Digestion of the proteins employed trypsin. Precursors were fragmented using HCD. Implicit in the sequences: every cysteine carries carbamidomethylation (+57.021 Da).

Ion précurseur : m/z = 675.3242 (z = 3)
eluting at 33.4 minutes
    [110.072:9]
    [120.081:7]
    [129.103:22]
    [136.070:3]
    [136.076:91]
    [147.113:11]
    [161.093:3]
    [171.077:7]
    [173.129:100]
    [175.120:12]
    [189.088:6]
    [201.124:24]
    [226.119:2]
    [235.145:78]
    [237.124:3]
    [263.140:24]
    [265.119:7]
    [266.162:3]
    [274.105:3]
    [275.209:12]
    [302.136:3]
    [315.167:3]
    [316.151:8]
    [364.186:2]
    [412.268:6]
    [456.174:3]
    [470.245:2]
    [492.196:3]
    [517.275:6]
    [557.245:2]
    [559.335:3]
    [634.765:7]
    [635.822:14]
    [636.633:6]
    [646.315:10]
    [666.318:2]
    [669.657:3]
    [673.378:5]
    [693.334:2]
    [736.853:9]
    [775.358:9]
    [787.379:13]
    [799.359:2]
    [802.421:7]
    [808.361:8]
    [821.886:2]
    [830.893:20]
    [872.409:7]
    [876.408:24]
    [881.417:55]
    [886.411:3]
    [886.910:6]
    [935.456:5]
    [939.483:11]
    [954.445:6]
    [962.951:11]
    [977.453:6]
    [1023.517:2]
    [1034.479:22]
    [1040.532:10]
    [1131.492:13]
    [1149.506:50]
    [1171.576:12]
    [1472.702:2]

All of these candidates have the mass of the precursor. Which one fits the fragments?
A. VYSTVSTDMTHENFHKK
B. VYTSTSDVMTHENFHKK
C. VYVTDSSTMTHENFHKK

Candidate B: VYTSTSDVMTHENFHKK. How many b and y ions does each candidate match? 14 for A, 20 for B and 13 for C.

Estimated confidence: confident
Labelled peaks: {"y_1+": 147.113, "y_2+": 275.209, "y_3+": 412.268, "y_4+": 559.335, "y_5+": 673.378, "y_6+": 802.421, "y_7+": 939.483, "y_7++": 470.245, "y_8+": 1040.532, "y_9+": 1171.576, "y_10++": 635.822, "y_11++": 693.334, "y_12+": 1472.702, "y_12++": 736.853, "y_13++": 787.379, "y_14++": 830.893, "y_15++": 881.417, "y_16++": 962.951, "b_2+": 263.140, "b_3+": 364.186, "y_1-H2O+": 129.103, "y_14-H2O++": 821.886, "y_15-H2O++": 872.409, "y_16-NH3++": 954.445, "a_2+": 235.145, "precursor-NH3+++": 669.657, "TS-CO internal": 161.093, "TS-H2O internal": 171.077, "TS internal": 189.088, "YT-CO internal": 237.124, "YT internal": 265.119, "HK internal": 266.162, "SDV internal": 302.136, "H immonium": 110.072, "F immonium": 120.081, "Y immonium": 136.076}